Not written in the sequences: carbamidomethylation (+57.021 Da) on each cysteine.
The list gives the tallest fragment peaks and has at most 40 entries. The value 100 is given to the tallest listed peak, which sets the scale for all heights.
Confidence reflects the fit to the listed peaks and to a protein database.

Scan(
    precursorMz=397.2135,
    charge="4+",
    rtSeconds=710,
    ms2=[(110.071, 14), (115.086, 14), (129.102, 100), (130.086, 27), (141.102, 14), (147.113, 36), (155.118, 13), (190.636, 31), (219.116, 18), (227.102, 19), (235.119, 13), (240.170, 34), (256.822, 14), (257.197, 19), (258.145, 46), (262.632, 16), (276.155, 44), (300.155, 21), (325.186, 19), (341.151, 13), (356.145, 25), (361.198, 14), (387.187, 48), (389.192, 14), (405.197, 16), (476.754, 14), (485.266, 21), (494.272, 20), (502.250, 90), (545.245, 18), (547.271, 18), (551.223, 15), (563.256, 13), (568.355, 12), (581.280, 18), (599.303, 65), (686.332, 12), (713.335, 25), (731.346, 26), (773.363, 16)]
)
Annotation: 147.11 [y1 +K] | 276.16 [y2 +E] | 405.20 [y3 +E] | 502.25 [y4 +P] | 599.30 [y5 +P] | 300.16 [y5++] | 686.33 [y6 +S] | 773.36 [y7 +S] | 387.19 [y7++] | 581.28 [y11++] | 257.20 [b2 +KK] | 129.10 [b2++] | 494.27 [b10++] | 130.09 [y1-NH3] | 258.15 [y2-H2O] | 240.17 [b2-NH3] | 485.27 [b10-H2O++] | 227.10 [int PE] | 235.12 [int PH] | 356.15 [int PEE] | 389.19 [int PGPH] | 563.26 [int PGPHSS] | 110.07 [Imm-H]
Leading candidate: KKPAPGPHSSPPEEK
Est. probability: 0.99
Close rivals: -
Modified residues: none; Elemental formula: C70H112N20O22; Calculated monoisotopic mass: 1584.8260 Da; Precursor mass error: -0.7 ppm; Cleavages seen: 9 of 14; Protein: Paired amphipathic helix protein Sin3b (SIN3B, O75182); Protein positions: 731-745; Organism: Homo sapiens

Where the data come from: Origin (species): Homo sapiens. Digest: trypsin. Dissociation method: HCD.